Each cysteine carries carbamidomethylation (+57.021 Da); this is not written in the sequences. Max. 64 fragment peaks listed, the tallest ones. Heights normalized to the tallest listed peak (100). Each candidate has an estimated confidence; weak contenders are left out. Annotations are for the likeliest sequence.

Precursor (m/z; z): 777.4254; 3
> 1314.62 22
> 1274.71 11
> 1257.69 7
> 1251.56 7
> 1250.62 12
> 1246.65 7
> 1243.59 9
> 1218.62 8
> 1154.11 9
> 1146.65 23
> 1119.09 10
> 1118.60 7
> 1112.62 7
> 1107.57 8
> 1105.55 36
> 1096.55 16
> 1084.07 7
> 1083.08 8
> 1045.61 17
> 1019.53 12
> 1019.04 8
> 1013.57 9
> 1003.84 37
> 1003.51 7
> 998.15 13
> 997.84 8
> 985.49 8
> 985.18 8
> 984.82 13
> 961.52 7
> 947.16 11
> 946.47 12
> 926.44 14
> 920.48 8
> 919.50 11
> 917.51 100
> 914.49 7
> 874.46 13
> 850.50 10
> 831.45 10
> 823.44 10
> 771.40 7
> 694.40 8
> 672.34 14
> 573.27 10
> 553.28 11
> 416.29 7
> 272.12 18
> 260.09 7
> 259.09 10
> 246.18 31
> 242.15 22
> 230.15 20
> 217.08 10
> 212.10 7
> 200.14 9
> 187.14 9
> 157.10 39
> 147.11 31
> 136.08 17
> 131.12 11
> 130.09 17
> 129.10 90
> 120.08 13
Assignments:
- 147.11: y1
- 1105.55: y10
- 553.28: y10^2+
- 1218.62: y11
- 874.46: y16^2+
- 914.49: b8
- 1013.57: b9
- 1112.62: b10
- 129.10: y1-H2O
- 130.09: y1-NH3
- 1084.07: b20-NH3^2+
- 136.08: imm. Y
Likeliest peptide: NKNILTTEVVIPNYDVEAGIK (90%)
Modified residues: none
Mass error: +0.6 ppm
Intensity explained: 26%
Bond coverage: 6 of 20
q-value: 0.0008
Protein match: Apolipoprotein Ba (apoba, A0A8C4DSJ0)
Position in protein: 1046-1066
Order not fixed by the main ion series: N1-L5, T6-E8, P12-I20

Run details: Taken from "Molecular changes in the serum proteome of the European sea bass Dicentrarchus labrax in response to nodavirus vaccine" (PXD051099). Origin (species): Dicentrarchus labrax. The proteins were cleaved with trypsin. The data come from Orbitrap Exploris 480.